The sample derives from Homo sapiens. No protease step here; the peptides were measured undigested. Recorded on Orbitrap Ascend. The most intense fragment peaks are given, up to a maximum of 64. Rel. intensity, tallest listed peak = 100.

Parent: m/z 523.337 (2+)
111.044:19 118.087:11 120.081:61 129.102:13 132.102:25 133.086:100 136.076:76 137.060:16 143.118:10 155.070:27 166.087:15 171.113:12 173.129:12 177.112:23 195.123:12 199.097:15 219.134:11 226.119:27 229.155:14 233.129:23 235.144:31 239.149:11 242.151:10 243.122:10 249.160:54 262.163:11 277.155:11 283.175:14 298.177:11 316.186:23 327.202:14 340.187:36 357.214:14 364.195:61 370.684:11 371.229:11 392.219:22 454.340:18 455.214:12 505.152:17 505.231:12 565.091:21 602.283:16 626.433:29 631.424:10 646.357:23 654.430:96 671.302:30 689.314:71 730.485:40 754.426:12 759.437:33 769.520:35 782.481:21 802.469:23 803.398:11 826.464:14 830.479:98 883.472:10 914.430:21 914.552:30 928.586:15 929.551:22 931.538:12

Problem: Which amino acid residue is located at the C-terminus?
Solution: The residue is valine (V).

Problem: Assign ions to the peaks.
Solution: y1 118.087, y2 219.134, y3 316.186, y7 769.520, b2 277.155, b5 631.424, b6 730.485, b8 928.586, y3-18 298.177, a2 249.160, immonium Y 136.076

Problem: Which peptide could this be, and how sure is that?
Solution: YILKIVPTV 99%

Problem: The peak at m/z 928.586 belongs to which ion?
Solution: Peak m/z 928.586 -> b8: the first 8 residues (YILKIVPT), charge 1+.

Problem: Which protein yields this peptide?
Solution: Endoplasmic reticulum-Golgi intermediate compartment protein 1 (ERGIC1, Q969X5), residues 187 to 195.

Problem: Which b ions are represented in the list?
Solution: b2, b5, b6 and b8.